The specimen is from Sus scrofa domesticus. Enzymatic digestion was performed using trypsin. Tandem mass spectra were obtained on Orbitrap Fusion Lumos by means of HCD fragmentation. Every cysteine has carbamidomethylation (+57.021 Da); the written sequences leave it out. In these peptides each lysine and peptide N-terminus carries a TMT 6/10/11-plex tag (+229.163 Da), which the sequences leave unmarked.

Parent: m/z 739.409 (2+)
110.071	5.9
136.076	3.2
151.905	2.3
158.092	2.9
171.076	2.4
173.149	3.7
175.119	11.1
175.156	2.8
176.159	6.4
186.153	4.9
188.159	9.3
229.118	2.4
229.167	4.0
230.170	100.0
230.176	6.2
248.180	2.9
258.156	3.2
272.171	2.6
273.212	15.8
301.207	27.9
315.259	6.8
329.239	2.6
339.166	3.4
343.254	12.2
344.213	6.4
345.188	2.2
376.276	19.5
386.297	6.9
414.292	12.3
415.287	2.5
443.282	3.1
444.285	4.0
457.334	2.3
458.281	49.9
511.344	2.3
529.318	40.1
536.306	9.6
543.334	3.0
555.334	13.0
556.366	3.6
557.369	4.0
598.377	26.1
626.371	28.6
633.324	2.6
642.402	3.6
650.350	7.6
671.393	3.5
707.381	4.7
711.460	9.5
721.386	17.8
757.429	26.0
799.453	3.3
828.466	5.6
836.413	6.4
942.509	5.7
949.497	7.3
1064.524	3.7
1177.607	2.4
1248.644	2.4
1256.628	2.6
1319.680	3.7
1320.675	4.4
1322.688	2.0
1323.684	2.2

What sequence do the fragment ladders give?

The 2+ precursor ion, m/z 739.409, has neutral mass 1476.803 Da.

Stepping through the y ions from the C-terminus, beginning from water plus a proton (19.018):
y1 376.276: +357.258 = K(+229.16)
y2 536.306: +160.030 = C(+57.02)
y3 650.350: +114.044 = N
y4 721.386: +71.036 = A
y5 836.413: +115.027 = D
y6 949.497: +113.084 = L/I
y7 1064.524: +115.027 = D
y8 1177.607: +113.083 = L/I
From: last y ion; to: whole peptide (MH+); difference: 300.20 = A with the terminal +229.16

b-ion ladder, read starting at the N-terminus, from a single proton (1.007):
b1 301.207: +300.200 = A with the terminal +229.16
b2 414.292: +113.085 = L/I
b3 529.318: +115.026 = D
b4 642.402: +113.084 = L/I
b5 757.429: +115.027 = D
b6 828.466: +71.037 = A
b7 942.509: +114.043 = N
Step from the final b ion to the whole peptide (MH+ - H2O): 517.29 = a gap, perhaps C(+57.02) + K(+229.16)

Peptide matched to the spectrum: ALDLDANCK, computed mass 1476.801 Da. Note that the steps do not separate L from I.

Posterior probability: 0.99
Fragment ions:
- intact tag, 230.170
- b3, 529.318
- b1, 301.207
- b5, 757.429
- y1, 376.276
- y4, 721.386
- a1, 273.212
- b2, 414.292
- y2, 536.306
- y3, 650.350
- y6, 949.497
- a2, 386.297
- y5, 836.413
- b7, 942.509
- b6, 828.466
- y7, 1064.524
- b4, 642.402
- y3-NH3, 633.324
- y8, 1177.607